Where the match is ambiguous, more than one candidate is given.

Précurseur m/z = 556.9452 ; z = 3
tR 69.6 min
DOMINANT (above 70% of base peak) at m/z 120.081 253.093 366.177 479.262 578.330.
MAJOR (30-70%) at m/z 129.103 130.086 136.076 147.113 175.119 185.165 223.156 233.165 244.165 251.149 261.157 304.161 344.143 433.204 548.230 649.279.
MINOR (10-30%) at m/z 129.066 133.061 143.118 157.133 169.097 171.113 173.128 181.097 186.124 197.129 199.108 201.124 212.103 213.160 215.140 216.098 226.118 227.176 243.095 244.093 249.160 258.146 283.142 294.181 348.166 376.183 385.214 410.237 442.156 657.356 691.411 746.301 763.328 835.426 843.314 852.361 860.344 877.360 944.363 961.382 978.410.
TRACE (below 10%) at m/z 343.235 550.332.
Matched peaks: 175.119 [y(1)], 304.161 [y(2)], 433.204 [y(3)], 548.230 [y(4)], 649.279 [y(5)], 763.328 [y(6)], 877.360 [y(7)], 978.410 [y(8)], 253.093 [b(2)], 366.177 [b(3)], 479.262 [b(4)], 578.330 [b(5)], 691.411 [b(6)], 746.301 [y(6)-NH3], 860.344 [y(7)-NH3], 961.382 [y(8)-NH3], 348.166 [b(3)-H2O], 550.332 [a(5)]
Possible peptides:
1. DHLIVITNNTDEER (confidence 0.99)
Modified residues: none; Theoretical neutral mass: 1667.8115 Da; Bonds covered: 12 of 13; Organism: Caenorhabditis elegans; Neutral mass: 1667.814 Da; Residues the ladder does not order: D1-H2

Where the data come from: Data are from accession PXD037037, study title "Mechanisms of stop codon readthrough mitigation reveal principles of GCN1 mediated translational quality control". The study's record names Caenorhabditis elegans and Homo sapiens. The protease here was trypsin. Note that the data were acquired on Q Exactive HF with HCD fragmentation.